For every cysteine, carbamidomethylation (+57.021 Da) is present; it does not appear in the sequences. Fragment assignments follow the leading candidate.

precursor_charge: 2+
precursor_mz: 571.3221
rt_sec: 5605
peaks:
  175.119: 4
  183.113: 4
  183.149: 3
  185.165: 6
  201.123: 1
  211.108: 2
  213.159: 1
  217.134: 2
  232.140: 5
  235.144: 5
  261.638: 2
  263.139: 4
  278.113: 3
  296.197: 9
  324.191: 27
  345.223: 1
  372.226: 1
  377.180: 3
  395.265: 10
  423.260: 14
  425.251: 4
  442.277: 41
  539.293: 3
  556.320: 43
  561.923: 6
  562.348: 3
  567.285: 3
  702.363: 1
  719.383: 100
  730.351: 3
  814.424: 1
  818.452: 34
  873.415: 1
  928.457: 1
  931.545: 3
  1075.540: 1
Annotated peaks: 175.12 (y1), 232.14 (y2), 345.22 (y3), 442.28 (y4), 556.32 (y5), 719.38 (y6), 818.45 (y7), 211.11 (b2), 324.19 (b3), 423.26 (b4), 425.25 (y4-17), 539.29 (y5-17), 702.36 (y6-17), 183.11 (a2), 296.20 (a3), 395.27 (a4), 185.17 (VI-28 internal), 213.16 (VI internal), 235.14 (VY-28 internal), 263.14 (VY internal), 278.11 (YN internal), 377.18 (VYN internal)
Plausible peptides:
#1 (pyro)-QVIVYNPLGR, 99%
Modified residues: cyclisation to pyroglutamate on the N-terminus
Chemical formula: C53H84N14O14
Explained intensity: 91%
Bonds covered: 8 of 9

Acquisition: The material is from Homo sapiens. The sample: strain: NB4; material: cells; medium: RPMI-1640; method: label-free nanoLC-MS/MS, Q Exactive, Top10 HCD. Spectra were acquired by HCD fragmentation.